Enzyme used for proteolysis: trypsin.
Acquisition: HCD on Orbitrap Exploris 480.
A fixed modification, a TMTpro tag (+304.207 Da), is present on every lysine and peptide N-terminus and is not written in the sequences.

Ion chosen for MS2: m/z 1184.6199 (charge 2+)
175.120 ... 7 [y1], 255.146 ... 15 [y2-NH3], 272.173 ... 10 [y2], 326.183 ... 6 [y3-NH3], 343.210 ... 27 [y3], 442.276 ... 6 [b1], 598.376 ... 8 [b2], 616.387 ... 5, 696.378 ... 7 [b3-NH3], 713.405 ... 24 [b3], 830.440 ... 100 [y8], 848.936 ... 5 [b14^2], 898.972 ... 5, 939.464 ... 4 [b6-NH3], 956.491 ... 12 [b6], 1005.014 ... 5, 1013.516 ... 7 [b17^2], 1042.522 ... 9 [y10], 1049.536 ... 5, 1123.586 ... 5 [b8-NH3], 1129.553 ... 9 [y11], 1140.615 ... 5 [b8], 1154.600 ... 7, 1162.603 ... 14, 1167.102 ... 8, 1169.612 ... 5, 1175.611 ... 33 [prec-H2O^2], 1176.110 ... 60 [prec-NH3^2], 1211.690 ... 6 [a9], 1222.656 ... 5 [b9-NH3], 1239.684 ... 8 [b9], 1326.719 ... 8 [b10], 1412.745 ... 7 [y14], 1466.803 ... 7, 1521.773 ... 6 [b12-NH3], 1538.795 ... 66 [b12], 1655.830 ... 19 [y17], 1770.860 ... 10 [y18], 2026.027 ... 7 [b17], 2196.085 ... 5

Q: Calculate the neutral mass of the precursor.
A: Computed: 2367.225 Da. Method: (m/z − 1.00728) × 2.

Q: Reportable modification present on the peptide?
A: No reportable modification.

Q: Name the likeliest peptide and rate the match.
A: {"HRDGGEALVSPDGTVTEAPR": "99%"}

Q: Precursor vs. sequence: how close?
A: With a calculated m/z of 1184.6124, the error comes to +6.3 ppm.

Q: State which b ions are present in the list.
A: b1, b2, b3, b6, b8, b9, b10, b12, b14 and b17.

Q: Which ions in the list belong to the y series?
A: y1, y2, y3, y8, y10, y11, y14, y17 and y18.

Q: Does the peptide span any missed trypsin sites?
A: Total missed: 1 (after R2).